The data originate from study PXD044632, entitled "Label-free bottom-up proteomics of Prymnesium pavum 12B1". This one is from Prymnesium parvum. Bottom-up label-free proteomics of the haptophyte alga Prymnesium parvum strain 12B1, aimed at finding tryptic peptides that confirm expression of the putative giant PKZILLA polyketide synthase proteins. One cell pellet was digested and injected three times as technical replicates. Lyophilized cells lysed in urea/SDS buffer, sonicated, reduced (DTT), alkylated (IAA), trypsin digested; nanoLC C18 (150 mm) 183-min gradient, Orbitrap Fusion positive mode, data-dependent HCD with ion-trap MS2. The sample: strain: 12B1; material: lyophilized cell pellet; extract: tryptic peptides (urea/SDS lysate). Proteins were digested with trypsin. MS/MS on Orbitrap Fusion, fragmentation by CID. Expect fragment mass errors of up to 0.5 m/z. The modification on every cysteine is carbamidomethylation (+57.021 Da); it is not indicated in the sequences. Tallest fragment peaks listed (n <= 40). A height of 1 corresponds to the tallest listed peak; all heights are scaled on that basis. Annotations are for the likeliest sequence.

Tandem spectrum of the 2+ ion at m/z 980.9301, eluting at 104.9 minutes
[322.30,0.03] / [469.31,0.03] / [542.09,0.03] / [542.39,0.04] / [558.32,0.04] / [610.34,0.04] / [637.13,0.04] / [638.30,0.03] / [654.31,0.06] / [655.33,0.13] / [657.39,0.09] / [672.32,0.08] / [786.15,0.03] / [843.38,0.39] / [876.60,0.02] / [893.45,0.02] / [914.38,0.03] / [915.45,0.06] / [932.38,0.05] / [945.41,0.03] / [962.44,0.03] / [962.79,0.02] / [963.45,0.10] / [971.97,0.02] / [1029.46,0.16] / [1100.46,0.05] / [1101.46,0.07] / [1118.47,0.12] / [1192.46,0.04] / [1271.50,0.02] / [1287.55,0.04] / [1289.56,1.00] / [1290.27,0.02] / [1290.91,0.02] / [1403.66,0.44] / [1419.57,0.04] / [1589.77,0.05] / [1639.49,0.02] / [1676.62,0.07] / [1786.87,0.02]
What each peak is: 322.30 = y2; 542.39 = y4; 558.32 = b5; 654.31 = b6-H2O; 655.33 = b6-NH3; 657.39 = y5; 672.32 = b6; 843.38 = y7; 914.38 = b8-H2O; 915.45 = b8-NH3; 932.38 = b8; 971.97 = parent-H2O^2; 1029.46 = y8; 1100.46 = b9-H2O; 1101.46 = b9-NH3; 1118.47 = b9; 1192.46 = y9; 1271.50 = y10-H2O; 1287.55 = b11-NH3; 1289.56 = y10; 1403.66 = y11; 1419.57 = b12; 1589.77 = y12; 1676.62 = y13; 1786.87 = b15
Assignment: VANSWNPYWGEDGYFR, 99%
Matched intensity: 87%
Bonds covered: 11 of 15
From protein: Peptidase C1A papain C-terminal domain-containing protein (AB1Y20_006250, A0AB34J3G5)
Position in protein: 317-332
Species: Prymnesium parvum
Order not shown by the fragments: V1-N3, G10-E11, G13-Y14